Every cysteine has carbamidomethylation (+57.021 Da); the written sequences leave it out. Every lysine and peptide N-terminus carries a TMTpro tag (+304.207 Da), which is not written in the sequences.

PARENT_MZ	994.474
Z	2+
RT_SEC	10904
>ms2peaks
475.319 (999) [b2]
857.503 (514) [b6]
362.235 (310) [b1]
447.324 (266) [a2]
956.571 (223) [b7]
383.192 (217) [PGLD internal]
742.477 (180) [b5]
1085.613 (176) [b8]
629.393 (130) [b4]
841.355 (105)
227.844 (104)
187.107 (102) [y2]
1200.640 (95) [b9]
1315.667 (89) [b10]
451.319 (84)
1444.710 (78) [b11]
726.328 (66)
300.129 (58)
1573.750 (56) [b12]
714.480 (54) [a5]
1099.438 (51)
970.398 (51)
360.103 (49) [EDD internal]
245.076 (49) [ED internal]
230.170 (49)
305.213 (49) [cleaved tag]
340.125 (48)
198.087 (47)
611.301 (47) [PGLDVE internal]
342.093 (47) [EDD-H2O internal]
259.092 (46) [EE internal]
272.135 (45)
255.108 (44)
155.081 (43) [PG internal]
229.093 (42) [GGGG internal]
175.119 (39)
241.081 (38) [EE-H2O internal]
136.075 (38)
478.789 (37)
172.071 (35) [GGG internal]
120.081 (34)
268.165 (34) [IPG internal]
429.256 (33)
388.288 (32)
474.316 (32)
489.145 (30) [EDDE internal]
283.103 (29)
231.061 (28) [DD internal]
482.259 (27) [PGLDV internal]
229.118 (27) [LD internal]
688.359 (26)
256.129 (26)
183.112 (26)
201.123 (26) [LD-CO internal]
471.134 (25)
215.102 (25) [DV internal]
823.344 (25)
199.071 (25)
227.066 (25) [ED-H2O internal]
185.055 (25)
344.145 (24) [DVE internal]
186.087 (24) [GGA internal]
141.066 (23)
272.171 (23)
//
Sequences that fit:
- GIPGLDVEDDEEGGGGAP [confident]
Modifications: only the fixed ones
Bonds covered: 12 of 17
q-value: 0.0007
From protein: A-kinase anchor protein 8-like (AKAP8L, Q9ULX6)
Species: Homo sapiens
Precursor neutral mass: 1986.933 Da

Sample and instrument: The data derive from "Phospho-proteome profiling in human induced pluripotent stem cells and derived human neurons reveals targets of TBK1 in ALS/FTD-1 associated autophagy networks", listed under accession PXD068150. The sample was taken from Homo sapiens. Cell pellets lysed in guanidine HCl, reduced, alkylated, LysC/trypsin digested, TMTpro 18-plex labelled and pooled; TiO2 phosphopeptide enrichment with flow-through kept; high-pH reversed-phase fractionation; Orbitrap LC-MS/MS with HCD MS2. Experimental condition: method: TMTpro 18-plex, Orbitrap HCD MS2. The peptides result from digestion with trypsin. Fragmentation = HCD.